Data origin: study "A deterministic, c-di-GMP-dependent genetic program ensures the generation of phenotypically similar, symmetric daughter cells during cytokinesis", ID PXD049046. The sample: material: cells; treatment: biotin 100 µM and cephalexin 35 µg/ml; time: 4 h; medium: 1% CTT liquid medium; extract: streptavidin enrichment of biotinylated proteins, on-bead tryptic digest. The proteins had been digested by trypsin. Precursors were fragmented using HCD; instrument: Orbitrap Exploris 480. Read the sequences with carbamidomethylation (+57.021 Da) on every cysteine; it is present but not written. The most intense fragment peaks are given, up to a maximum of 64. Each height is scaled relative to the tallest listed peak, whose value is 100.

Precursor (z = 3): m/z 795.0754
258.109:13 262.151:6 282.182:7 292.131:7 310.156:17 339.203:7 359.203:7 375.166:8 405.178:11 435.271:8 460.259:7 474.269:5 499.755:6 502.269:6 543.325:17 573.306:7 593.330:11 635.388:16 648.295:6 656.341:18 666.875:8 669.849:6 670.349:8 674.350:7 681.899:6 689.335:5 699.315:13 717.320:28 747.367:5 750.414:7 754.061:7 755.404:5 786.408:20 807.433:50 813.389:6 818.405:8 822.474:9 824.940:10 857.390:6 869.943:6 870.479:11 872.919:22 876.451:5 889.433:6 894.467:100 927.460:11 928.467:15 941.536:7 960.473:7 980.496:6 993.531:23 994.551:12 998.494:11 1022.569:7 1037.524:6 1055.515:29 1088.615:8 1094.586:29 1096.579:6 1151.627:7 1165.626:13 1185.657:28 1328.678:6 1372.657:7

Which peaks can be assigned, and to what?
435.271	y3
635.388	y5
750.414	y6
807.433	y7
894.467	y8
993.531	y9
1094.586	y10
1165.626	y11
1328.678	y12
717.320	b7
927.460	b9
998.494	b10
1055.515	b11
876.451	y8-H2O
656.341	y12-NH3++
824.940	y16-H2O++
699.315	b7-H2O
980.496	b10-H2O
1372.657	b14-H2O
282.182	internal PLA
292.131	internal AGY
339.203	internal PLAG
502.269	internal PLAGY
573.306	internal PLAGYA

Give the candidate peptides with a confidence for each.
LEGGCTVPLAGYATVSGDTVFLR [0.90]
Looks chimeric with: QEFPFAEVVPISAR/2 at m/z 795.42, with b2 258.109, b3 405.178, y5 543.325, y9 941.536, y10 1088.615, y11 1185.657